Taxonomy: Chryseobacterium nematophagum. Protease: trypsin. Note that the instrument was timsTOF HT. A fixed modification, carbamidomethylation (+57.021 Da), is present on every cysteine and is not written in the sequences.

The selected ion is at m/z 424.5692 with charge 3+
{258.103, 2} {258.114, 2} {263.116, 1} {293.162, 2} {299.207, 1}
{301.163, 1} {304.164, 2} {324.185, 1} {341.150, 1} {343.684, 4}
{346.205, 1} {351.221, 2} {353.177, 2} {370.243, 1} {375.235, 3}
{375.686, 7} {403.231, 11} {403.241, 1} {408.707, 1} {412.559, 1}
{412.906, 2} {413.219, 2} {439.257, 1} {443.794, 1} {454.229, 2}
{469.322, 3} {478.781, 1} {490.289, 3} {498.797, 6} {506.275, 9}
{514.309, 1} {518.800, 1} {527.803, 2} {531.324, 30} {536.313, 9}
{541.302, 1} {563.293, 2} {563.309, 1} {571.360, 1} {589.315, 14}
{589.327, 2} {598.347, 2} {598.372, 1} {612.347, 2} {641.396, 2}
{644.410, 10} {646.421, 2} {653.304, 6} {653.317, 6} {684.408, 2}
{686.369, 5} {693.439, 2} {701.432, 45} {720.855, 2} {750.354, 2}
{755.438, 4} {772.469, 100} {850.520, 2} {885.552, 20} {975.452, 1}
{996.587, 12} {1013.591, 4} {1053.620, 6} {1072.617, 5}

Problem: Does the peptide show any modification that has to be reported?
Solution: None to report.

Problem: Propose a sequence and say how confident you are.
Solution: EAGEIAGLKVER
Match confidence: 99%

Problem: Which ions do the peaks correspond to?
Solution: GLK internal at 299.21, y2 at 304.16, y6^2+ at 351.22, AGLK internal at 370.24, y3 at 403.23, y9-H2O^2+ at 498.80, y10-NH3^2+ at 527.80, y4 at 531.32, y10^2+ at 536.31, y5 at 644.41, y6-NH3 at 684.41, y6 at 701.43, y7-NH3 at 755.44, y7 at 772.47, y8 at 885.55, y9-H2O at 996.59

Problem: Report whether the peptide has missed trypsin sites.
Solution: 1 skipped, after K9.

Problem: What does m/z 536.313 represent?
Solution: The peak at m/z 536.313 comes from y10^2+, that is, the last 10 residues (GEIAGLKVER), charge 2+.